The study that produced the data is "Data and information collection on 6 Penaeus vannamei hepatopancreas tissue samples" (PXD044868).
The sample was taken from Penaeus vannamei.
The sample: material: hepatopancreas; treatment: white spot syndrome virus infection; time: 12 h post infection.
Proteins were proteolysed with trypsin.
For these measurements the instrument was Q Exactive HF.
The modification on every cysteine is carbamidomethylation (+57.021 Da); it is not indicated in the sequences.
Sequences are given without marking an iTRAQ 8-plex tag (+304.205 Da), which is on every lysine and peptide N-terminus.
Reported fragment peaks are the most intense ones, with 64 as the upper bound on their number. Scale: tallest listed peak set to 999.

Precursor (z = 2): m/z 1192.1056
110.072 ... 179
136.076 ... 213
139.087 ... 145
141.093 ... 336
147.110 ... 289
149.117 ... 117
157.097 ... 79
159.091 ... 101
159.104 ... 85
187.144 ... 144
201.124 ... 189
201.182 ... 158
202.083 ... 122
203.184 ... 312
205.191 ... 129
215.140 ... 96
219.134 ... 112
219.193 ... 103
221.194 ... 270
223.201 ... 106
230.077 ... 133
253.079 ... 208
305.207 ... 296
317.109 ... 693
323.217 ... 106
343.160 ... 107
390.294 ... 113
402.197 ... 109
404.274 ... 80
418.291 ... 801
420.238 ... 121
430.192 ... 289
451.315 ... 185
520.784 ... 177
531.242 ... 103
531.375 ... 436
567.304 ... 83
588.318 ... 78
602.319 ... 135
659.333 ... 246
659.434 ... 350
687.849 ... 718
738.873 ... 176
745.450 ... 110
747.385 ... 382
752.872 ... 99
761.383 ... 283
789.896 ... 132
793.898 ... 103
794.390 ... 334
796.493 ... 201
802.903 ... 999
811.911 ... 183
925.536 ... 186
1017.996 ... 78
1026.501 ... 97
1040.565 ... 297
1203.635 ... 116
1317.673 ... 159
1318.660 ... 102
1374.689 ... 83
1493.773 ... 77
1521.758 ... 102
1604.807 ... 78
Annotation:
* 802.903 = b11-H2O^2
* 418.291 = b1
* 687.849 = b9^2
* 317.109 = int. SND
* 531.375 = b2
* 659.434 = b3
* 1040.565 = b6
* 430.192 = int. ISND
* 761.383 = b10^2
* 136.076 = Imm-Y
* 796.493 = b4
* 201.124 = y2-H2O
* 925.536 = b5
* 811.911 = b11^2
* 110.072 = Imm-H
* 1317.673 = b8
* 187.144 = int. TI-CO
* 230.077 = int. ND
* 202.083 = int. SN
* 1203.635 = b7
* 219.134 = y2
* 343.160 = int. NDI
* 1521.758 = b10
* 752.872 = b10-NH3^2
* 1026.501 = b15^2
* 215.140 = int. TI
* 1374.689 = b9
* 1017.996 = b15-NH3^2
* 1604.807 = b11-H2O
* 1493.773 = a10
Top candidate: IIQHEDYNGFTISNDISL
Chance of being right: 0.50
Could also be: IIQHEDYNGFTLSNDISL (prob. 0.50)
Mass alone cannot separate the I and L versions.
Observed mass: 2382.197 Da